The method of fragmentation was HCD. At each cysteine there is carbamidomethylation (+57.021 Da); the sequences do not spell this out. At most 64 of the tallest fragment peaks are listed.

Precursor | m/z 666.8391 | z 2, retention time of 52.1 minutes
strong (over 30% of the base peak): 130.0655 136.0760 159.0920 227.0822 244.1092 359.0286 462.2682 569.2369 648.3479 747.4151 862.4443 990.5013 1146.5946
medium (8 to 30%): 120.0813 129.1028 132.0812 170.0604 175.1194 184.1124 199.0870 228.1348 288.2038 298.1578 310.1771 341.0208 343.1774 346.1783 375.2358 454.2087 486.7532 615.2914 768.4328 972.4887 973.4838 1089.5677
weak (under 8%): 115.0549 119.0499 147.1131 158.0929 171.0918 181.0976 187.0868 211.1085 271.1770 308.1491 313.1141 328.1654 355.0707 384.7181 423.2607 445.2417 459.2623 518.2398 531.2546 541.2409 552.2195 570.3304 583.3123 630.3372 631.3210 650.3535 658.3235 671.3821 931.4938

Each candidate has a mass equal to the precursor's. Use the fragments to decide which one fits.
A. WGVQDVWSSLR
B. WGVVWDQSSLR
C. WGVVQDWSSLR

Option A: WGVQDVWSSLR.

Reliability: 0.99
Ion assignments:
648.35  y5
244.11  b2
747.42  y6
159.09  imm(W)
990.50  y8
862.44  y7
462.27  y4
1146.59  y10
569.24  b5-NH3
175.12  y1
288.20  y2
973.48  y8-NH3
343.18  b3
375.24  y3
1089.57  y9
454.21  b4-NH3
972.49  y8-H2O
228.13  internal VQ
486.75  y8-H2O++
445.24  y4-NH3
631.32  y5-NH3
158.09  y1-NH3
658.32  precursor-NH3++
630.34  y5-H2O
271.18  y2-NH3